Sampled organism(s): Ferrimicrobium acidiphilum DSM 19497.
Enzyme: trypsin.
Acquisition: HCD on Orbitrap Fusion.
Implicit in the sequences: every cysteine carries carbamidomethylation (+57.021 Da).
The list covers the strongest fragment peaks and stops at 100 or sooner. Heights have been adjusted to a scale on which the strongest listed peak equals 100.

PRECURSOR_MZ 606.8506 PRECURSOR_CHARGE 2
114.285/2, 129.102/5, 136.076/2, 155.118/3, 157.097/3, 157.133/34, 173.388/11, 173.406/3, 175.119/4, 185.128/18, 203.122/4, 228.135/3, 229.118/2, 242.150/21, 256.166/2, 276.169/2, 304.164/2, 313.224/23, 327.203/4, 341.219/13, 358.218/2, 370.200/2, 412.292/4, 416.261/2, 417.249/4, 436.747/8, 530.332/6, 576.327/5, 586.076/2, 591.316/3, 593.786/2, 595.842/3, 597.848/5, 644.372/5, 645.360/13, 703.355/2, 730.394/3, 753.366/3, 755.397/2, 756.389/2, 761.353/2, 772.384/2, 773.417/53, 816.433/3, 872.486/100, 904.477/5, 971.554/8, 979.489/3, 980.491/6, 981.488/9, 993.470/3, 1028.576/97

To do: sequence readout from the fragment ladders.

Precursor m/z = 606.8506, charge = 2+, neutral mass = 1211.687 Da.

Beginning at water plus a proton (19.018), read the y ions from the C-terminus:
y1 175.119: +156.101 = R
y2 304.164: +129.045 = tentatively E
y3 417.249: +113.085 = L/I
y4 530.332: +113.083 = L/I
y5 645.360: +115.028 = D
y6 773.417: +128.057 = Q
y7 872.486: +99.069 = V
y8 971.554: +99.068 = V
y9 1028.576: +57.022 = G
Last y ion to MH+: 184.12 = perhaps A + L/I (order unknown)

b series, read from the N-terminus, beginning at a proton (1.007):
b2 185.128: +184.121 = perhaps A + L/I (order unknown)
b3 242.150: +57.022 = G
b4 341.219: +99.069 = V

Combined: (184.121 Da)GVVQDLL(129.045 Da)R. These steps give only the mass of each gap. Any L could be I.

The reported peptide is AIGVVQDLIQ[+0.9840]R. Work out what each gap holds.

The gap of 184.121 is AI, calculated 184.121.
The gap of 129.045 is Q[+0.9840], calculated 129.043.
The peptide's calculated mass is 1211.687 Da.

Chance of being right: 0.99
Ions assigned:
y7: 872.486
y9: 1028.576
y6: 773.417
a2: 157.133
a4: 313.224
b3: 242.150
b2: 185.128
y5: 645.360
b4: 341.219
y8: 971.554
y7 2+: 436.747
y4: 530.332
int GV-CO: 129.102
prec-H2O 2+: 597.848
y1: 175.119
int VVQ: 327.203
y3: 417.249
int VQ: 228.135
int GV: 157.097
y2: 304.164
y6-NH3: 756.389
int DL: 229.118
int GVV: 256.166